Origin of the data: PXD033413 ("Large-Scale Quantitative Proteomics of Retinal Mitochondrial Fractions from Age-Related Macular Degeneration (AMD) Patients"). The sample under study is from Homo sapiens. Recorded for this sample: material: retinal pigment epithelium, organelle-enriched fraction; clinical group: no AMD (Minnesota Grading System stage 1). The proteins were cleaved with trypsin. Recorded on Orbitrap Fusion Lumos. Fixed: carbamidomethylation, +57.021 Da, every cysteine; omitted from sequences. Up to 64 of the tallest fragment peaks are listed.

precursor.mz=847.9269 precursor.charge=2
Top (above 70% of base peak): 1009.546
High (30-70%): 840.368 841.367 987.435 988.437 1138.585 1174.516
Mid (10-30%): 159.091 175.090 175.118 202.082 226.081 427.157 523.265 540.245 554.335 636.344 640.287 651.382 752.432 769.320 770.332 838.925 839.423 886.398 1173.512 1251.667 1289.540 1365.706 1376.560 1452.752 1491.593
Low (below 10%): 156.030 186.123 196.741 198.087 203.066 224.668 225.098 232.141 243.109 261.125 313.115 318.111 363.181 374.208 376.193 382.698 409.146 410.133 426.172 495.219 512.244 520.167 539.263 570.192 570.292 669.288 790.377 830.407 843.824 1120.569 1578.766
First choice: QNSNIEPYLIFSNR
How sure: almost certain
Competing matches: none in contention
PTMs: none
Monoisotopic mass: 1693.8424 Da
Error: -1.8 ppm
Matched intensity: 40%
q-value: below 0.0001
Taxon: Homo sapiens
Neutral mass: 1693.839 Da
Residues whose order the peaks leave open: Q1-N2, P7-L9, S12-N13
Identified fragments:
y1	175.118
b2-H2O	225.098
b2-NH3	226.081
b2	243.109
b3-NH3	313.115
int(PYL)	374.208
y3	376.193
b4-H2O	426.172
b4-NH3	427.157
y4	523.265
b5-H2O	539.263
b5-NH3	540.245
y5	636.344
b6-NH3	669.288
p-H2O^2	838.925
p-NH3^2	839.423
y8	1009.546
y9-H2O	1120.569
y9	1138.585
y10	1251.667
y11	1365.706
y12	1452.752